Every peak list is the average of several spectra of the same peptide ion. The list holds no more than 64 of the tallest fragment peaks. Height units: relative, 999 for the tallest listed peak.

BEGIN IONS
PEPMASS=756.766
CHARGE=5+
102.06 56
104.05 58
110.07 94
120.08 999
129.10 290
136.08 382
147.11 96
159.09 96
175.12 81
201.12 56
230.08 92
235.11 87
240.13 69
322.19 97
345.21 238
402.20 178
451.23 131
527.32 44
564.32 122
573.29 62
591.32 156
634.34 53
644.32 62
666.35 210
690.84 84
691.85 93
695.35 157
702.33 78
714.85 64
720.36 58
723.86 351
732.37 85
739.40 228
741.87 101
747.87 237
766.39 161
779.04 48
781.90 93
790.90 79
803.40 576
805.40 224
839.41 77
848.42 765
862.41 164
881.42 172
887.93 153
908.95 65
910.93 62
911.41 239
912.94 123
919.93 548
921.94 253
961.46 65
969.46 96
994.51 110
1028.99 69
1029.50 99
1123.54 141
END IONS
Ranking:
1. IAHELMADLEKETVDFVDNYDGTEKIPDVM(+15.99)PTK - 99%
Formula: C165H259N39O58S2
Theoretical neutral mass: 3778.7958 Da
From protein: DNA gyrase subunit A (gyrA, P0AES4)
Taxon: Escherichia coli
Identified fragments: 120.08: imm F, 848.42: b15++, 803.40: y7, 919.93: y16++, 136.08: imm Y, 723.86: y13++, 129.10: y1-H2O, 921.94: b16++, 911.41: y16-NH3++, 345.21: y3, 739.40: y7-CH4SO, 805.40: y14++, 666.35: y12++, 402.20: y7++, 881.42: b8, 862.41: y15++, 766.39: b7, 695.35: b6, 591.32: y5, 887.93: y16-CH4SO++, 1123.54: b10, 451.23: b4, 912.94: b16-H2O++, 564.32: b5, 994.51: b9, 1029.50: b18++ M+1, 322.19: b3, 969.46: y17++, 147.11: y1, 110.07: imm H, 691.85: y13-CH4SO++, 781.90: b14-H2O++, 230.08: int. DN, 732.37: b13-H2O++, 690.84: b12++, 790.90: b14++, 839.41: b15-H2O++, 1028.99: b18++, 714.85: y13-H2O++, 910.93: y16-H2O++, 104.05: imm M, 102.06: imm E, 201.12: int. TV, 634.34: y12-CH4SO++, 527.32: y5-CH4SO

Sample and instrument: The biological source of the sample is Escherichia coli. Frag. method: HCD.